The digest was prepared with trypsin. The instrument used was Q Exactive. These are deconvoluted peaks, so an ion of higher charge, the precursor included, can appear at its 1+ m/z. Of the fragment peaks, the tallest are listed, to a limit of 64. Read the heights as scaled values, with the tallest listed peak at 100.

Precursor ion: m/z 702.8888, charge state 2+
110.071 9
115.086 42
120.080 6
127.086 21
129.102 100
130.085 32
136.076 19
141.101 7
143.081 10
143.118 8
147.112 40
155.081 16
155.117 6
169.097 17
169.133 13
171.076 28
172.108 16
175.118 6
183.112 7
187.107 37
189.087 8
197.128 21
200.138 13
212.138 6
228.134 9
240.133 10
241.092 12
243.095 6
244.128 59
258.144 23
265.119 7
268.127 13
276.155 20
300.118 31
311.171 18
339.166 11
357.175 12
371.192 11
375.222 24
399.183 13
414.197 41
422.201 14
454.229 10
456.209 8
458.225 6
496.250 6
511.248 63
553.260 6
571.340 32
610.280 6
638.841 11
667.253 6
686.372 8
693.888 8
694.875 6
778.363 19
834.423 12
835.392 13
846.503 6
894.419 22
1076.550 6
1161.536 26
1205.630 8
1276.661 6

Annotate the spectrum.
120.08 → imm(F)
129.10 → y1-H2O
130.09 → y1-NH3
147.11 → y1
183.11 → b2-NH3
200.14 → b2
258.14 → y2-H2O
276.16 → y2
311.17 → b3-H2O
375.22 → y3
458.23 → b4
571.34 → y5
638.84 → y11++
693.89 → precursor-H2O++
834.42 → b7
846.50 → y7
1205.63 → y10
1276.66 → y11

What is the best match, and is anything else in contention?
KAEETFKPVVEK
Confidence in the match: secure

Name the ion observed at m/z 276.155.
That's y2 at m/z 276.155, in other words the last 2 residues (EK), charge 1+.

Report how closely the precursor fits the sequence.
Referenced to the computed m/z of 702.8903, the error is -2.1 ppm.